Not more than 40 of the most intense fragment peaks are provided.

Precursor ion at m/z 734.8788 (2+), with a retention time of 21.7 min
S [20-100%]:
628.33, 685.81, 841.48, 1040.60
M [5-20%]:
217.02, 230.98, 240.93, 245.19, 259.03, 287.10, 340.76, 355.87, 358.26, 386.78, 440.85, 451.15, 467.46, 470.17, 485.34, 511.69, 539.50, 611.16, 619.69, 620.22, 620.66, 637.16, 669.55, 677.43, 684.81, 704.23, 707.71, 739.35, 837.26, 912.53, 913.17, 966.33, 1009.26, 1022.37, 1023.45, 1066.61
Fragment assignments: 485.34 = y5 | 841.48 = y9 | 912.53 = y10 +A | 1040.60 = y11 +Q | 620.22 = y13^2 +QA | 358.26 = b4 | 628.33 = b7 +AQA | 1023.45 = y11-NH3
First choice: AASQAQAPTSAPGGVR
Confidence in the match: 0.90
Modified residues: none
Elemental formula: C60H101N21O22
Calculated mass: 1467.7430 Da
Precursor error: +0.0 ppm
Explained intensity: 42%
Cleavages seen: 6 of 15
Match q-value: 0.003
Source protein: DNA polymerase epsilon subunit 4 (Pole4, Q9CQ36)
Residues: 23-38
Species: Mus musculus
Neutral mass: 1467.743 Da
Specificity: one end was not made by the enzyme
Residues the ladder does not order: A1-S3, P8-A11, P12-R16

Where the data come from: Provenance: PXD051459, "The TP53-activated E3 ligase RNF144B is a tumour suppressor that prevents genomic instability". The biological material was derived from Mus musculus. Recorded for this sample: material: oncogene-expressing (E1A, HRas G12V) mouse embryonic fibroblasts; genotype: control shRNA (Renilla); medium: DMEM with 10% FBS. Protease: trypsin. MS2 spectra: HCD, acquired on Orbitrap Eclipse. The fragment scans are low resolution (about ±0.5 m/z).